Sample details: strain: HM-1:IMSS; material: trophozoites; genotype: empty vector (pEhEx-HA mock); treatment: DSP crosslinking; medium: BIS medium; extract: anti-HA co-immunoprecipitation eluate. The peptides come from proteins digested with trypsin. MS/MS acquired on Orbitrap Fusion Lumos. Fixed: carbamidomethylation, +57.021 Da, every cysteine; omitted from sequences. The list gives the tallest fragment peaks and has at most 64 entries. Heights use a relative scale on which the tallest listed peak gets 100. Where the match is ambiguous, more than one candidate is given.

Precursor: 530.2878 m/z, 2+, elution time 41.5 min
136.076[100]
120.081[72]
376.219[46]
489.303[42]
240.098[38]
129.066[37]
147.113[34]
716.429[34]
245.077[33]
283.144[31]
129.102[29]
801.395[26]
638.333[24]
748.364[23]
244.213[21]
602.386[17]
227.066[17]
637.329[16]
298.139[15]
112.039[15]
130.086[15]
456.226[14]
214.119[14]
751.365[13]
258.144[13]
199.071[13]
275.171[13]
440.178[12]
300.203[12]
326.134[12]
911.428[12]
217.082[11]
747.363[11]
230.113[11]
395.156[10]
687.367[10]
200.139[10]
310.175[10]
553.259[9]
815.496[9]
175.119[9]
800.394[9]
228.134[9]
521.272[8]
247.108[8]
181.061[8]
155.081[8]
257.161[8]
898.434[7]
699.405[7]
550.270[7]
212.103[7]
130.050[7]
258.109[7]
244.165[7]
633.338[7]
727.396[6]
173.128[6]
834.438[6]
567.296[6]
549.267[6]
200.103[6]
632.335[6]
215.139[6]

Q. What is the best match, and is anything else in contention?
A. EDVNIITQK
ID confidence: firm

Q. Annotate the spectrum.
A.
mz,ion
376.22,y3+
489.30,y4+
147.11,y1+
716.43,y6+
245.08,b2+
129.10,y1-H2O+
602.39,y5+
227.07,b2-H2O+
130.09,y1-NH3+
258.14,y2-NH3+
275.17,y2+
440.18,b4-H2O+
326.13,b3-H2O+
217.08,a2+
553.26,b5-H2O+
815.50,y7+
257.16,y2-H2O+
699.41,y6-NH3+